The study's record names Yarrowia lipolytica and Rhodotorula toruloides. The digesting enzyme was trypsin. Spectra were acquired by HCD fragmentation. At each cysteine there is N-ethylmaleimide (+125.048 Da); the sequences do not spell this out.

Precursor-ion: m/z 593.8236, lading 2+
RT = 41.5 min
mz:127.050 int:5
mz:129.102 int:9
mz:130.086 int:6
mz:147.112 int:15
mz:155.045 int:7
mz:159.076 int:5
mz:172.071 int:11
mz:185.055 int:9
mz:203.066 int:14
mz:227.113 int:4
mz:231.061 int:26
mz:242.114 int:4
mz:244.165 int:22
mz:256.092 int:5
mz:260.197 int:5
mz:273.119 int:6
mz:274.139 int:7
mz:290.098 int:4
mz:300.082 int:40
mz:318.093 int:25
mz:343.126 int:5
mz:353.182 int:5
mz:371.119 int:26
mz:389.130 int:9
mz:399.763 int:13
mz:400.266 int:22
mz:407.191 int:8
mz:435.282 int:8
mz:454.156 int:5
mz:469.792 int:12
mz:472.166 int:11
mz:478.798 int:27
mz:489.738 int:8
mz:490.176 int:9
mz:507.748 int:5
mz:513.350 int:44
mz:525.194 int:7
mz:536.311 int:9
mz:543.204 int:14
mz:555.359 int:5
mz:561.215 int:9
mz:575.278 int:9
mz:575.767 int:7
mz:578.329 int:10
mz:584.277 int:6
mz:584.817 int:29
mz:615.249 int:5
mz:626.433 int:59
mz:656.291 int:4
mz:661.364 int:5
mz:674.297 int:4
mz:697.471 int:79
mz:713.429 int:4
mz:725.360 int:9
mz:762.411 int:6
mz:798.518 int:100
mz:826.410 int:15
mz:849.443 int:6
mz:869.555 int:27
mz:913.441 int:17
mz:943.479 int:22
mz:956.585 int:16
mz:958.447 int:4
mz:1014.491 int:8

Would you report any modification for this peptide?
No modification to report.

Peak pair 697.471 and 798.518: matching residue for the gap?
Spacing 101.047 -> threonine (T), residue mass 101.048.

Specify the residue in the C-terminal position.
Lysine, i.e. K.

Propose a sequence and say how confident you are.
#1 DDSATAILRPK [99%]

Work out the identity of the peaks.
y1 (147.112), y2 (244.165), y3 (400.266), y4 (513.350), y5 (626.433), y6 (697.471), y7 (798.518), y7++ (399.763), y8 (869.555), y8++ (435.282), y9 (956.585), y9++ (478.798), y10++ (536.311), b2 (231.061), b3 (318.093), b4 (389.130), b5 (490.176), b6 (561.215), b7 (674.297), b9 (943.479), y1-H2O (129.102), y1-NH3 (130.086), y9-H2O++ (469.792), b3-H2O (300.082), b4-H2O (371.119), b5-H2O (472.166), b6-H2O (543.204), b7-H2O (656.291), a2 (203.066), a3 (290.098), p-H2O++ (584.817), internal SA (159.076)

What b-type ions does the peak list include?
b2, b3, b4, b5, b6, b7 and b9.

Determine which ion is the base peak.
The signal at m/z 798.518 corresponds to y7, namely the last 7 residues (TAILRPK), charge 1+.

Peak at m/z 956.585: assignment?
The ion at m/z 956.585 is y9, corresponding to the last 9 residues (SATAILRPK), charge 1+.

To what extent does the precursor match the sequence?
By calculation the m/z is 593.8250, which means an error of -2.3 ppm.